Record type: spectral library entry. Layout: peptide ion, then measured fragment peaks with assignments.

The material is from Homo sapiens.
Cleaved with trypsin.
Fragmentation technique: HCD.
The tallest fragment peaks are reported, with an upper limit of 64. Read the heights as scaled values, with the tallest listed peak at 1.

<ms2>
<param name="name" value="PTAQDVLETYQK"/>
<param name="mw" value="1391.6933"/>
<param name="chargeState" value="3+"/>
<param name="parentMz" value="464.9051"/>
<mzs>129.102 130.086 136.075 147.112 167.081 171.113 181.097 185.608 187.107 199.107 199.605 200.103 213.086 215.138 237.123 239.149 240.134 243.133 244.092 252.133 257.118 257.160 258.144 265.117 270.145 275.139 275.170 287.171 292.128 292.655 315.129 326.170 330.144 344.180 358.138 376.148 380.191 393.175 394.168 398.203 403.197 407.153 416.177 438.235 449.210 467.223 478.190 495.216 496.208 498.777 506.226 513.229 539.282 567.273 584.305 594.286 612.297 632.306 650.310 651.304 668.323 725.377 763.395 781.406</mzs>
<intensities>0.08 0.04 0.22 0.07 0.02 0.06 0.11 0.02 0.02 0.10 0.03 0.02 0.02 0.07 0.06 0.03 0.06 0.07 0.06 0.07 0.04 0.12 0.19 0.05 0.06 0.02 0.13 0.05 0.12 0.11 0.09 0.03 0.02 0.04 0.04 0.04 0.03 0.06 0.01 0.20 0.05 0.01 0.04 0.15 0.02 0.07 0.01 0.08 0.07 0.02 0.02 1.00 0.36 0.01 0.09 0.05 0.24 0.01 0.21 0.09 0.48 0.03 0.05 0.38</intensities>
<assignment>"y1-18" "y1-17" "Imm-Y" "y1" "" "a2" "b2-18" "" "" "b2" "" "internal AQ" "" "internal LE-28" "internal TY-28" "" "" "internal LE" "internal QD" "b3-18" "" "y2-18" "y2-17" "internal TY" "b3" "" "y2" "" "internal YQ" "" "internal AQD" "internal LET-18" "" "internal LET" "" "" "b4-18" "internal TYQ" "" "b4" "" "" "internal TAQD" "y3" "" "" "" "b5-18" "" "" "" "b5" "y4" "" "a6" "b6-18" "b6" "" "y5-18" "" "y5" "b7" "y6-18" "y6"</assignment>
</ms2>
Reliability: secure, 99%

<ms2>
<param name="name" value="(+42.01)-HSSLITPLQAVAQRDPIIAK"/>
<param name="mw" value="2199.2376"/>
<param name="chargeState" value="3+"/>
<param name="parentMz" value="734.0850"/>
<mzs>106.924 129.102 130.087 143.118 147.113 152.082 154.170 180.077 202.540 218.150 239.115 241.137 249.100 267.109 295.952 331.231 336.397 339.206 341.732 354.144 380.703 467.230 485.259 502.782 541.372 545.803 546.308 560.982 580.322 614.117 663.360 681.357 697.377 699.095 728.084 760.470 760.951 811.003 821.460 821.959 830.441 831.467 867.548 879.003 891.518 921.538 924.856 926.545 927.029 935.511 936.548 967.609 968.079 979.565 992.052 1011.121 1011.597 1012.132 1027.608 1181.748 1371.350 1552.899 1558.034 1899.973</mzs>
<intensities>0.08 0.27 0.18 0.16 0.43 0.88 0.08 0.26 0.08 0.89 0.15 0.08 0.09 0.41 0.10 0.37 0.08 0.15 0.09 0.09 0.08 0.23 0.10 0.09 0.45 0.10 0.14 0.08 0.31 0.10 0.18 0.40 0.08 0.08 1.00 0.28 0.32 0.25 0.13 0.16 0.53 0.15 0.18 0.09 0.15 0.13 0.08 0.17 0.16 0.55 0.23 0.29 0.54 0.20 0.38 0.27 0.68 0.32 0.31 0.19 0.09 0.10 0.09 0.14</intensities>
<assignment>"" "y1-18" "y1-17" "" "y1" "a1" "" "b1" "" "y2" "a2" "" "b2-18" "b2" "" "y3" "" "internal PLQ" "" "b3" "b7-18^2" "b4" "" "" "y5" "b10^2" "" "" "" "" "" "b6" "" "" "prec-18^3" "" "" "" "" "" "b15^2" "" "" "" "" "" "" "" "" "b17^2" "" "" "" "" "b18^2" "" "y9" "" "" "" "" "" "" ""</assignment>
</ms2>
Reliability: secure, 99%

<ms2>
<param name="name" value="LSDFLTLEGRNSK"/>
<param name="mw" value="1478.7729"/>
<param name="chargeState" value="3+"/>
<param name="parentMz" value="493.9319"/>
<mzs>120.080 125.106 129.101 136.074 147.112 173.127 183.112 187.143 198.535 201.122 203.065 215.138 233.165 234.144 235.107 243.131 261.159 263.101 271.128 298.139 316.151 332.122 348.118 348.187 350.132 362.207 376.188 402.222 405.831 434.787 435.223 443.743 452.743 459.227 463.214 477.163 477.237 509.285 521.261 546.254 556.782 561.309 564.272 573.816 582.818 606.315 631.339 631.826 640.332 659.332 672.349 673.334 674.836 675.854 683.846 688.865 690.348 786.422 803.432 886.492 887.485 904.479 1017.560 1386.412</mzs>
<intensities>0.61 0.05 0.07 0.07 0.13 0.44 0.06 0.17 0.04 0.29 0.20 0.10 0.12 0.06 0.25 0.13 0.08 0.31 0.05 0.08 0.10 0.05 0.04 0.04 0.58 0.06 0.07 0.09 0.04 0.06 0.09 0.04 0.39 0.08 0.13 0.06 0.07 0.29 0.04 0.12 0.06 0.33 0.08 0.06 0.27 0.06 0.06 0.04 0.31 0.04 0.08 0.06 0.13 0.04 0.88 0.04 0.61 0.06 0.55 0.09 0.10 1.00 0.29 0.04</intensities>
<assignment>"Imm-F" "" "y1-18" "" "y1" "a2" "b2-18" "internal LT-28" "" "b2" "internal SD" "internal LT" "internal FL-28" "y2" "internal DF-28" "internal LE" "internal FL" "internal DF" "" "b3-18" "b3" "internal SDF-18" "" "y3" "internal SDF" "internal FLT" "" "y7^2" "" "" "a4" "" "y8^2" "" "b4" "" "" "y9^2" "" "" "" "y5" "" "y10-18^2" "y10^2" "" "" "" "y11^2" "b6-18" "" "" "y12-18^2" "" "y12^2" "" "y6" "" "y7" "" "" "y8" "y9" ""</assignment>
</ms2>
Reliability: secure, 99%

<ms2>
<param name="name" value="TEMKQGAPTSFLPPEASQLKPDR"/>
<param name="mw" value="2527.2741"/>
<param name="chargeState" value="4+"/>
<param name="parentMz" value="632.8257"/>
<mzs>101.071 102.055 104.053 120.081 129.103 136.075 157.133 171.113 175.119 185.128 199.107 203.103 207.113 219.150 231.097 233.165 235.107 247.143 385.221 387.201 413.222 415.197 433.208 445.278 483.774 498.235 498.730 499.233 507.238 516.252 518.305 567.281 570.805 579.801 592.346 594.985 610.824 619.331 628.813 675.873 720.400 723.371 746.355 750.398 784.404 792.925 843.462 844.460 845.450 857.886 867.469 874.439 893.422 893.909 914.500 966.527 1013.463 1037.516 1063.536 1140.595 1178.555 1179.543 1237.637 1238.633</mzs>
<intensities>0.03 0.01 0.02 0.19 0.06 0.04 0.04 0.04 0.10 0.03 0.04 0.07 0.02 0.07 0.08 0.02 0.02 0.03 0.02 0.07 0.19 0.01 0.02 0.01 0.02 0.01 0.01 0.02 0.06 0.04 0.02 0.02 0.20 0.01 0.02 0.01 0.03 1.00 0.03 0.07 0.05 0.02 0.07 0.01 0.02 0.01 0.01 0.06 0.02 0.04 0.01 0.03 0.01 0.03 0.02 0.03 0.03 0.01 0.02 0.04 0.03 0.02 0.03 0.04</intensities>
<assignment>"Imm-Q" "Imm-E" "Imm-M" "Imm-F" "" "" "" "internal PT-28" "y1" "" "internal PT" "a2" "internal SF-28" "" "b2" "" "internal SF" "" "internal KQGA" "y3" "y11^3" "" "internal PTSF" "" "" "" "" "" "b10-18^2" "b10^2" "" "" "y10^2" "" "" "y16^3" "y11-17^2" "y11^2" "" "y12^2" "" "" "b7" "" "y14-17^2" "y14^2" "y7" "" "" "" "" "" "" "" "y8" "" "b10-18" "" "" "y10" "b11" "" "y11" "y11 iso1"</assignment>
</ms2>
Reliability: secure, 99%

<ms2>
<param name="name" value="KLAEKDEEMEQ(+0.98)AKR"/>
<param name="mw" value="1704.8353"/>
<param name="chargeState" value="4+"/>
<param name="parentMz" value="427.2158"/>
<mzs>130.105 147.113 155.081 157.133 167.081 173.092 175.119 185.128 187.629 195.113 197.165 201.087 217.082 225.160 230.011 231.097 233.095 240.134 241.082 243.145 245.077 259.093 261.090 286.187 296.197 303.214 307.666 355.161 357.225 369.177 373.171 374.119 374.251 382.191 423.235 437.707 442.266 444.209 454.984 455.968 465.964 484.204 485.283 499.761 502.210 502.310 503.293 552.278 557.293 568.748 614.325 631.352 632.336 632.796 681.320 688.311 702.294 732.837 733.338 763.377 815.379 892.419 1021.462 1136.490</mzs>
<intensities>0.12 0.11 0.08 0.23 0.10 0.25 1.00 0.21 0.31 0.13 0.33 0.13 0.27 0.13 0.24 0.08 0.13 0.38 0.10 0.27 0.25 0.12 0.09 0.12 0.09 0.46 0.14 0.09 0.09 0.09 0.10 0.16 0.85 0.10 0.10 0.11 0.09 0.14 0.15 0.16 0.58 0.09 0.20 0.09 0.09 0.14 0.77 0.13 0.11 0.11 0.27 0.14 0.82 0.22 0.19 0.09 0.16 0.08 0.09 0.44 0.14 0.21 0.13 0.28</intensities>
<assignment>"" "" "" "internal LA-28" "" "internal AE-28" "y1" "internal LA" "y3^2" "" "" "internal AE" "internal DE-28" "b2-17" "" "internal EE-28" "internal EM-28" "" "internal EE-18" "" "internal DE" "internal EE" "internal EM" "y2-17" "b3-17" "y2" "y5-18^2" "internal EKD-18" "y3-17" "" "internal EKD" "internal DEE" "y3" "y6^2" "" "y7-18^2" "b4" "internal AEKD" "" "" "" "" "y4-18" "" "" "" "y4" "" "" "y9^2" "y5-18" "" "y5" "y10^2" "" "y11-18^2" "" "y12^2" "y12^2 iso1" "y6" "" "y7" "y8" "y9"</assignment>
</ms2>
Reliability: secure, 99%